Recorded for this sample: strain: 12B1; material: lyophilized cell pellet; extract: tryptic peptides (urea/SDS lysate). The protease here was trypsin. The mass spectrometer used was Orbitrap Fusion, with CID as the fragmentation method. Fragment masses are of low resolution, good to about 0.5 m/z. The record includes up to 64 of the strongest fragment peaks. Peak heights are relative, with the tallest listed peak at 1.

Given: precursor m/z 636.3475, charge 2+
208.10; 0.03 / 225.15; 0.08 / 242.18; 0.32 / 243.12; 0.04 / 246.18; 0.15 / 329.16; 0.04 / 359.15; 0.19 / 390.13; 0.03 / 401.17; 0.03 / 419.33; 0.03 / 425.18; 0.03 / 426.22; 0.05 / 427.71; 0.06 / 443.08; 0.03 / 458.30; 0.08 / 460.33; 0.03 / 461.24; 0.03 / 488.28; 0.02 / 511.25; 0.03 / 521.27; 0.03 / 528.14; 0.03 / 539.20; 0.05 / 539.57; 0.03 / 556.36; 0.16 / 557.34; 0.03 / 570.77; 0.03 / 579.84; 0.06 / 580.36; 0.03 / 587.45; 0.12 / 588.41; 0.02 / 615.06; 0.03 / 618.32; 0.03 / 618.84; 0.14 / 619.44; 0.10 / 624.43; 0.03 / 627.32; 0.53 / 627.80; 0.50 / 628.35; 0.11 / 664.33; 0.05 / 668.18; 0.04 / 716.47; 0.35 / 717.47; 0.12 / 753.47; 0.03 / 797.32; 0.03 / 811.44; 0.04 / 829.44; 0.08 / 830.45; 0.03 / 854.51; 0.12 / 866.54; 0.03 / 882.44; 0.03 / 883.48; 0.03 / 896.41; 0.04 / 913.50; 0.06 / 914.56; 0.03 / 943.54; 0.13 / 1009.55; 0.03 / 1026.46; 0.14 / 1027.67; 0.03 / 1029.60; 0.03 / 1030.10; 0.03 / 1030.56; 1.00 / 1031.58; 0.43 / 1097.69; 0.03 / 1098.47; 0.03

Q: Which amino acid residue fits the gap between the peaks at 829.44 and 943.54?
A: A difference of 114.10 is observed; it matches asparagine (N), residue mass 114.04.

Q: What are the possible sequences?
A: LQSNIEEVLAR
Estimated confidence: 0.99

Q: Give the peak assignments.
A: b2-NH3 = 225.15; b2 = 242.18; y2 = 246.18; b3 = 329.16; y3 or y6++ = 359.15; b4-H2O = 425.18; b4-NH3 = 426.22; y4 = 458.30; b5 = 556.36; b5 13C = 557.34; y10++ = 579.84; y5 = 587.45; y5 13C = 588.41; prec-H2O++ = 627.32; y6 = 716.47; y6 13C = 717.47; b7-NH3 = 797.32; y7-H2O = 811.44; y7 = 829.44; y7 13C = 830.45; b8-NH3 = 896.41; b8 = 913.50; b8 13C = 914.56; y8 = 943.54; b9-NH3 = 1009.55; b9 = 1026.46; y9 = 1030.56; y9 13C = 1031.58; b10 = 1097.69

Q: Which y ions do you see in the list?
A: y2, y4, y5, y6, y7, y8, y9 and y10.